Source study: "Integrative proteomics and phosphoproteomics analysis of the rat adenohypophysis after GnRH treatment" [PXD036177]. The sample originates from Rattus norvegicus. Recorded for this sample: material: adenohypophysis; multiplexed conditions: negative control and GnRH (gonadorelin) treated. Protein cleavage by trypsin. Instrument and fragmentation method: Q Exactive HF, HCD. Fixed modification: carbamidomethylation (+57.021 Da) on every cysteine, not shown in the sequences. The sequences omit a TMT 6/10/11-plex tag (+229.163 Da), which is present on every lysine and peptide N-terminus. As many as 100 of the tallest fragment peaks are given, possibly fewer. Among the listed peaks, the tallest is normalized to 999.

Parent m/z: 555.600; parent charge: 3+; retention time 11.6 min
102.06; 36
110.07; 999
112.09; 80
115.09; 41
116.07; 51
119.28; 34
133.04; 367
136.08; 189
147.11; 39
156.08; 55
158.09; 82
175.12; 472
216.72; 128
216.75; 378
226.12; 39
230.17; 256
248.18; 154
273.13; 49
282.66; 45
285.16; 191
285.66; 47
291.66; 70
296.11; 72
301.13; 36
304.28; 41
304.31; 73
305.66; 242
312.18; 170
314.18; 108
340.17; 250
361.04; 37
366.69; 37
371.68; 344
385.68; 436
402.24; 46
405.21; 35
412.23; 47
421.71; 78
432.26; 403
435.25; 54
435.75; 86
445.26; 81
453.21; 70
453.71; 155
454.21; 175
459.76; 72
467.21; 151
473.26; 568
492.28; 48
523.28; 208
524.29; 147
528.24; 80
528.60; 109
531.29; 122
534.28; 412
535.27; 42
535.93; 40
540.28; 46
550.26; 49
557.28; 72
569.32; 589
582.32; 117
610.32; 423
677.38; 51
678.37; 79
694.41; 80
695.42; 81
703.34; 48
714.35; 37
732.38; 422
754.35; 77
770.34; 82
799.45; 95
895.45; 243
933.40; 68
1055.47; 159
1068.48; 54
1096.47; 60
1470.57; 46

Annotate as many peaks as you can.
175.12: y1
432.26: y4
569.32: y5
285.16: y5^2
732.38: y6
366.69: y6^2
895.45: y7
1055.47: y8
528.24: y8^2
473.26: b3
610.32: b4
305.66: b4^2
770.34: b5
385.68: b5^2
933.40: b6
467.21: b6^2
1096.47: b7
158.09: y1-17
445.26: a3
582.32: a4
1068.48: a7
273.13: int. YH-28
301.13: int. YH
102.06: E immonium
110.07: H immonium
112.09: R-17 immonium
133.04: C(cam) immonium
136.08: Y immonium
230.17: intact tag

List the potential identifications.
GGEHCYYHGSIR
Confidence: 0.99
Other candidates: none in contention

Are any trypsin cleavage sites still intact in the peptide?
No, none.